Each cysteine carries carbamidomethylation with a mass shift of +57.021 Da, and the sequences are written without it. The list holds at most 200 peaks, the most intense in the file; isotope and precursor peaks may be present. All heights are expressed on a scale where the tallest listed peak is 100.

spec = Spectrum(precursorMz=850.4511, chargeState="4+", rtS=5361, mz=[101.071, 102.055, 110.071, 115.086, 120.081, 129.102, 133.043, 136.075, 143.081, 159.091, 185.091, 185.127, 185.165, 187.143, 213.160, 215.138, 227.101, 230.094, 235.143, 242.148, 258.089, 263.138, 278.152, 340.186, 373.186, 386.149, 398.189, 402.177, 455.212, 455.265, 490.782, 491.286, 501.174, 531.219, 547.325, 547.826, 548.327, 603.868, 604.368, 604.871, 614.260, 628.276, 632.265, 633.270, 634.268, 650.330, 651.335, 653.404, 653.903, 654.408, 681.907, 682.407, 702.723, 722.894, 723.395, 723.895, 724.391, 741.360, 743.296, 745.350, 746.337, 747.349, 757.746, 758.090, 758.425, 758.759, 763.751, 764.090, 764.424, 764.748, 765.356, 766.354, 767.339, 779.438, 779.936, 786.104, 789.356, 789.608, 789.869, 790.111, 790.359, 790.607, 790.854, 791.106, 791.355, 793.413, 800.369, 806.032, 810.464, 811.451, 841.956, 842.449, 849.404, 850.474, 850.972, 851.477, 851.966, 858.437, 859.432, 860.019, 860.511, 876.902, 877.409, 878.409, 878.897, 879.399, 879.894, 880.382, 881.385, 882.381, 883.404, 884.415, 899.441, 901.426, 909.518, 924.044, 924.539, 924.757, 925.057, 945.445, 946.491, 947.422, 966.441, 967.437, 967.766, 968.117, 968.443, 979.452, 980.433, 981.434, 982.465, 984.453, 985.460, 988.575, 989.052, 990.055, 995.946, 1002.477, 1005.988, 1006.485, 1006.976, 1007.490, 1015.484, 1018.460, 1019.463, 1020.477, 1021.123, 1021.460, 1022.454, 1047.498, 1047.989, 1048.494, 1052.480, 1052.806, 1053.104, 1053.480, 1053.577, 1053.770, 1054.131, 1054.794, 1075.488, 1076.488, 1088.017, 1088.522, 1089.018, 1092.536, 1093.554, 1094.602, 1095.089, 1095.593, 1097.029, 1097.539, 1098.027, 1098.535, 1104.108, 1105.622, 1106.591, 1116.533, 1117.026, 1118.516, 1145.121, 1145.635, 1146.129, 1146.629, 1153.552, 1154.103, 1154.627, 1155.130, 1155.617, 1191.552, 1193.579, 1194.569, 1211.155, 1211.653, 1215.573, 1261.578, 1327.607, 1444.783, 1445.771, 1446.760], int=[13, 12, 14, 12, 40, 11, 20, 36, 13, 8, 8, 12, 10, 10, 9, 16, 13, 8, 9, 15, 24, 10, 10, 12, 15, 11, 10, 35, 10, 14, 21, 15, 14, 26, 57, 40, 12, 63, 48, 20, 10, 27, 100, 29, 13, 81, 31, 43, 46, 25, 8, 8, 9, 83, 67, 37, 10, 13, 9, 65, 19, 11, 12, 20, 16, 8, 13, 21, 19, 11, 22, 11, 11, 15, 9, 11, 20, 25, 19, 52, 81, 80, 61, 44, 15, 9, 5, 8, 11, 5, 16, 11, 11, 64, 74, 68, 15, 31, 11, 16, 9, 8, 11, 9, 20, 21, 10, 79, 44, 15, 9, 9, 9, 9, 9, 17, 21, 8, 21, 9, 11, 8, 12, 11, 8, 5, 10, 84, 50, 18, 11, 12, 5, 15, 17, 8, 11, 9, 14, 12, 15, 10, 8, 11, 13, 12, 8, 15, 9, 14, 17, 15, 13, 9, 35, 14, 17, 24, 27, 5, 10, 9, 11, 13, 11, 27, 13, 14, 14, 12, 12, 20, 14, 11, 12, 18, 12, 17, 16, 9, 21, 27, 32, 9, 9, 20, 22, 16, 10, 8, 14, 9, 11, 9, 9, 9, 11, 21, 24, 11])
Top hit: KRPNGVSAVALLVGEKVQEETTLVDDPFQMK
ID confidence: 0.99
Elemental formula: C149H248N40O48S; Theoretical neutral mass: 3397.7915 Da; Backbone bonds with an ion: 17 of 30; Protein: Splicing factor C9orf78 (C9orf78, Q9NZ63); Measured neutral mass: 3397.775 Da
Marked peaks: 278.152 y2+, 650.330 y5+, 765.356 y6+, 880.382 y7+, 979.452 y8+, 1092.536 y9+, 1193.579 y10+, 1047.498 y18++, 1097.029 y19++, 810.464 b8+, 909.518 b9+, 455.265 b9++, 490.782 b10++, 547.325 b11++, 603.868 b12++, 653.404 b13++, 681.907 b14++, 860.019 b17++, 924.044 b18++, 988.575 b19++, 129.102 y1-H2O+, 1094.602 b21-H2O++, 1095.089 b21-NH3++, 1145.121 b22-H2O++, 242.148 int. AVA, 373.186 int. PFQ, 101.071 imm(Q), 102.055 imm(E), 120.081 imm(F), 491.286 b10++ isotope, 547.826 b11++ isotope, 548.327 b11++ 2nd isotope, 604.368 b12++ isotope, 604.871 b12++ 2nd isotope, 651.335 y5+ isotope, 653.903 b13++ isotope, 654.408 b13++ 2nd isotope, 682.407 b14++ isotope, 766.354 y6+ isotope, 881.385 y7+ isotope, 882.381 y7+ 2nd isotope, 924.539 b18++ isotope, 1095.593 b21-NH3++ isotope, 1097.539 y19++ isotope

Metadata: The analysed material came from Homo sapiens. The sample: extract: whole proteome; method: triplex SILAC (light/medium/heavy), basic reversed-phase fractionation, Q Exactive; silac mix: light lenalidomide 1 uM, medium lenalidomide 10 uM, heavy DMSO; fraction: 19. Peptides were produced with trypsin as the protease. Note that fragmentation was by HCD.